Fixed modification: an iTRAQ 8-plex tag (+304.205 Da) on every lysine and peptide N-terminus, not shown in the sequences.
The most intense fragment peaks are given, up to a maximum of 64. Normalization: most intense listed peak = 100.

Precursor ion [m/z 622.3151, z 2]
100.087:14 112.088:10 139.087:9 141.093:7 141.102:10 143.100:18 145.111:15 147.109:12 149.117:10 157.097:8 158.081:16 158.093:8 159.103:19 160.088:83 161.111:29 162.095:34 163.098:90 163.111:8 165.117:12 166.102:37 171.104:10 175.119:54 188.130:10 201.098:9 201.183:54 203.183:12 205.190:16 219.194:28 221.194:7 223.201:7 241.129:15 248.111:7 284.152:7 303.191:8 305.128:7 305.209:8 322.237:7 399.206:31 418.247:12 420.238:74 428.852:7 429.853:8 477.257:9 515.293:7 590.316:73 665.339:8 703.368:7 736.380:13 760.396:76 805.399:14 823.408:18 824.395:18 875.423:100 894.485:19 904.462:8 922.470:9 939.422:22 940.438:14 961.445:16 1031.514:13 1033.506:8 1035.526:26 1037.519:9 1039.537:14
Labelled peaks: 175.119 (y1), 824.395 (y8), 420.238 (b1), 477.257 (b2), 665.339 (b4), 736.380 (b5), 823.408 (b6), 922.470 (b7), 158.093 (y1-17), 305.128 (y2-17), 515.293 (y5-64), 703.368 (y7-64), 760.396 (y8-64), 805.399 (b6-18), 904.462 (b7-18), 894.485 (a7), 590.316 (precursor-64^2+), 112.088 (imm. R-17), 305.209 (whole tag)
Peptide call: DGSTASVM(ox)R
Confidence: almost certain
Modified residues: oxidation on M8; Chemical formula: C42[13C]7H86N15[15N]O19S; Error: -2.0 ppm; Explained intensity: 33%; Bonds covered: 7 of 8; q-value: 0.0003; Organism: Acanthochromis polyacanthus; Observed mass: 1242.616 Da; Stretches of unproven order: S3-T4

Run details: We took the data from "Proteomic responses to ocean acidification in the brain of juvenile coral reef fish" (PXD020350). The sample analysed here came from Acanthochromis polyacanthus. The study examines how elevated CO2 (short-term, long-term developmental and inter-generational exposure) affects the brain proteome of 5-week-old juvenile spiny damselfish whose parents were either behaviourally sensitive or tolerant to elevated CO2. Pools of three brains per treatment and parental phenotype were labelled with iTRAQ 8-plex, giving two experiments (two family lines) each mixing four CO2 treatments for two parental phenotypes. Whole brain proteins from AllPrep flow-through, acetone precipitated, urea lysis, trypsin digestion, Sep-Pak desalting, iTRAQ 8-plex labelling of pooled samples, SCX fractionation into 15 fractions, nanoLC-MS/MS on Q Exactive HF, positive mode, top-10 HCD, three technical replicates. Experimental condition: material: whole brain; time: juvenile, 5 weeks old; extract: protein, tryptic peptides, SCX fractionated; mixed channels: control and elevated CO2 (short-term, long-term, inter-generational) for sensitive and tolerant parental phenotypes. Digestion was done with trypsin. MS used: Q Exactive HF.